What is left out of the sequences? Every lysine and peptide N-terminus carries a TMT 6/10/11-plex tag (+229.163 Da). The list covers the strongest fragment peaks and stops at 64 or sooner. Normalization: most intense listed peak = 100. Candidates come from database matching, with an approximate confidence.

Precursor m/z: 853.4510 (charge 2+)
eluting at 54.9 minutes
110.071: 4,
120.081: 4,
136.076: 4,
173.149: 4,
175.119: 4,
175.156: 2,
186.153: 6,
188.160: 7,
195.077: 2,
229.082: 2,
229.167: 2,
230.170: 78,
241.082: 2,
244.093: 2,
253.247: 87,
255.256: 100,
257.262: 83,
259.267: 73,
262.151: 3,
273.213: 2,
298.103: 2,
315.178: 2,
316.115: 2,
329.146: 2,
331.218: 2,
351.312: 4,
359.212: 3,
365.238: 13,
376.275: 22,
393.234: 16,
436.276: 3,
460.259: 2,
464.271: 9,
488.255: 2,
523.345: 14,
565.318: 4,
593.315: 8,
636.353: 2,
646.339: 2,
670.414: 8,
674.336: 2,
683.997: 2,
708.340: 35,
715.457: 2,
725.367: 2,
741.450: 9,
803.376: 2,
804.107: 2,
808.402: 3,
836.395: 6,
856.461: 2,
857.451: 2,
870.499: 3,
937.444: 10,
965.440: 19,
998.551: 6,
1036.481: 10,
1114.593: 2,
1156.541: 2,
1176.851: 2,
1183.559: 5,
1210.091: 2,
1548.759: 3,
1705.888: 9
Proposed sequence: YAEDQEAFFK
Estimated confidence: firm, 99%
Formula: C74[13C]8H118N14[15N]2O23; Backbone bonds with an ion: 9 of 9; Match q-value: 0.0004; Protein's organism: Pisum sativum; Order not shown by the fragments: none
Fragment annotation:
imm F: 120.081
imm Y: 136.076
intact tag: 230.170
int(AED-H2O): 298.103
int(AED): 316.115
int(QEA): 329.146
a1: 365.238
y1: 376.275
b1: 393.234
a2: 436.276
b2: 464.271
y2: 523.345
a3: 565.318
b3: 593.315
y3: 670.414
b4: 708.340
y4: 741.450
a5: 808.402
b5: 836.395
y5: 870.499
a6: 937.444
b6: 965.440
y6: 998.551
b7: 1036.481
b8: 1183.559
parent: 1705.888

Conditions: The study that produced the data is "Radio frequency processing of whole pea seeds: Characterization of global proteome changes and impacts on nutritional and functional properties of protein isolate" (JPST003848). Source organism: Lathyrus oleraceus subsp. oleraceus. Sample conditions: material: seed protein isolate. Protease used: trypsin. Data acquired on Q Exactive.